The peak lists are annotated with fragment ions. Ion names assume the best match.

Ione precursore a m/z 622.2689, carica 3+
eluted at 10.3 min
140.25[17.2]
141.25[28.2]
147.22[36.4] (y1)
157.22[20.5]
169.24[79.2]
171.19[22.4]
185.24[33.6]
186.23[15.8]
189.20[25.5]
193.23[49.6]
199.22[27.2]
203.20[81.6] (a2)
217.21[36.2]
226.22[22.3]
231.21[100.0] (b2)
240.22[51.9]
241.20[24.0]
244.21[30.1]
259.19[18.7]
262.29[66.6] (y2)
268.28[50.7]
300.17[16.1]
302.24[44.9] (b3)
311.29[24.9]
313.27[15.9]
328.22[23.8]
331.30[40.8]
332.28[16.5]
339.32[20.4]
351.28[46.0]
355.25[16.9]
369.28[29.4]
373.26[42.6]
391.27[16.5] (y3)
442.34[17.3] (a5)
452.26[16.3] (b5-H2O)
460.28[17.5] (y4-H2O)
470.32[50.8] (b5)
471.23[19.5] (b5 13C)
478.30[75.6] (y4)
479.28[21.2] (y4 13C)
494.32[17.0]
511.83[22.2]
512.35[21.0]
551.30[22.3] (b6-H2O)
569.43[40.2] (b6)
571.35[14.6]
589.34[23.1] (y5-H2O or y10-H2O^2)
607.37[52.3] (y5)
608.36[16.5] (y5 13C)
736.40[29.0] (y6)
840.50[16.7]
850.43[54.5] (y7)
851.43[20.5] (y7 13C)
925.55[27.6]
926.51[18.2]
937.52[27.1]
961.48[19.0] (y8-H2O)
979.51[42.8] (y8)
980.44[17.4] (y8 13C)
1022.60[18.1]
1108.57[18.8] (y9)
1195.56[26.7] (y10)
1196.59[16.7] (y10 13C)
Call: TEAPAVTSEENEESEDK
Posterior probability: 0.99
Close rivals: nothing close
Modified residues: none
Elemental formula: C74H117N19O37
Backbone bonds with an ion: 14 of 16
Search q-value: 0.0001
Source protein: Zinc finger protein on ecdysone puffs isoform X1 (LOC408565, A0A7M7R4I6)
Location: 234-250
Species: Apis mellifera
Stretches of unproven order: T1-E2, P4-A5

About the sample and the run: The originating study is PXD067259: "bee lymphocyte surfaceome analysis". organism=Apis mellifera. Conditions of this sample: material: hemocytes; extract: cell-surface tryptic shaving peptides. Enzymatic digestion was performed using trypsin. Mass spectrometer: Orbitrap Exploris 240. Fragmentation method: HCD. The fragment scans are low resolution (about ±0.5 m/z).